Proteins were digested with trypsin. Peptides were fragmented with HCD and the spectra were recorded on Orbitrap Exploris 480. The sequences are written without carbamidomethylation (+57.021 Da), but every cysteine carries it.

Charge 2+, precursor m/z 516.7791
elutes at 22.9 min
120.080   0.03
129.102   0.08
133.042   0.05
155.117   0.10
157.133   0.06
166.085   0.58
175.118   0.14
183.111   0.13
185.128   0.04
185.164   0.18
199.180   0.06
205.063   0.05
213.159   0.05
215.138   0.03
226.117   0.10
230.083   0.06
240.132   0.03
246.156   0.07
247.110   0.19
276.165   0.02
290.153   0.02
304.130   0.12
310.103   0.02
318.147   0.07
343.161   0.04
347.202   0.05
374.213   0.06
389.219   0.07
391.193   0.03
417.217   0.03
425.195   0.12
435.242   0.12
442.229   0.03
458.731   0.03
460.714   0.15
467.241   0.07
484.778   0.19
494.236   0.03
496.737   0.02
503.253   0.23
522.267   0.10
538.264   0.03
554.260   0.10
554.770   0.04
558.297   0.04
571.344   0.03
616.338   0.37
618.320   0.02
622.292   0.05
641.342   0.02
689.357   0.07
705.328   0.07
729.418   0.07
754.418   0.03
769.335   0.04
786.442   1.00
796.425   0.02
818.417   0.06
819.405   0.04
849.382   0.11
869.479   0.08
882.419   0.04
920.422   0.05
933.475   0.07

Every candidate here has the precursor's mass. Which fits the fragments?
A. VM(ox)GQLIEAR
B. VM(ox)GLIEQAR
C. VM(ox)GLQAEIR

(B)
Matched b and y ion counts: 8 for A, 12 for B and 9 for C.

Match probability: 0.99
Explained peaks: [(175.118, "y1"), (183.111, "b2-64"), (205.063, "internal M(ox)G"), (240.132, "b3-64"), (246.156, "y2"), (247.110, "b2"), (304.130, "b3"), (318.147, "internal M(ox)GL"), (374.213, "y3"), (389.219, "a4"), (417.217, "b4"), (435.242, "y8-64^2"), (442.229, "internal IEQA"), (458.731, "y8-17^2"), (467.241, "y8^2"), (484.778, "parent-64^2"), (503.253, "y4"), (616.338, "y5"), (729.418, "y6"), (786.442, "y7"), (869.479, "y8-64"), (933.475, "y8")]